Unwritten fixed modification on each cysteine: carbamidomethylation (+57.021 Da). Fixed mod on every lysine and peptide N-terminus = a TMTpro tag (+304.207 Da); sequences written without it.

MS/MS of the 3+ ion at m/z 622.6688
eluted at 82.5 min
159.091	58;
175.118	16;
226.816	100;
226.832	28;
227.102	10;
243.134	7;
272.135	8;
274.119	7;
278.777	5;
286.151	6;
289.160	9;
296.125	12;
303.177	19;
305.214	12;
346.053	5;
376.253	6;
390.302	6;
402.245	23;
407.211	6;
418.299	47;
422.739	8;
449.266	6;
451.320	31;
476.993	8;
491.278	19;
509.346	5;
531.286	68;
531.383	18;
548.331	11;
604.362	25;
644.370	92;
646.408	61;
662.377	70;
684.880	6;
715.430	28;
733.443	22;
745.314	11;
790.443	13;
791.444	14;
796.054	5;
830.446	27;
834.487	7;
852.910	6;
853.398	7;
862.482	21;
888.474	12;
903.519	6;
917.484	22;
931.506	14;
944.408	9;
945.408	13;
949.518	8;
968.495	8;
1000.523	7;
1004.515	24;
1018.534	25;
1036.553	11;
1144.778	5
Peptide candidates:
#1 ILDSESSWIELNR 99%
Calculated monoisotopic mass: 1864.9855 Da; Cleavages seen: 12 of 12; Protein: Uncharacterized protein (Bd1797, Q6MM47); Residues: 391-403; Precursor neutral mass: 1864.985 Da
Peak identities: 159.091 W immonium, 175.118 y1+, 243.134 internal IE, 272.135 y2-NH3+, 274.119 internal SW, 289.160 y2+, 305.214 cleaved tag, 390.302 a1+, 402.245 y3+, 407.211 y6-NH3++, 418.299 b1+, 531.286 y4+, 531.383 b2+, 644.370 y5+, 646.408 b3+, 715.430 b4-H2O+, 733.443 b4+, 830.446 y6+, 834.487 a5+, 862.482 b5+, 917.484 y7+, 931.506 b6-H2O+, 949.518 b6+, 1004.515 y8+, 1018.534 b7-H2O+, 1036.553 b7+

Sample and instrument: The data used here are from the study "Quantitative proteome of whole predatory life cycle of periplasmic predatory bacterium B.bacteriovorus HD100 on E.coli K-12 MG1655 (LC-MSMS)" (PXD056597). Species of origin: Bdellovibrio bacteriovorus HD100. Recorded for this sample: strain: HD100 and K-12 MG1655; material: cell pellet; genotype: wild type; medium: Ca/HEPES buffer. Proteins were subjected to digestion with trypsin. Run on Orbitrap Fusion Lumos.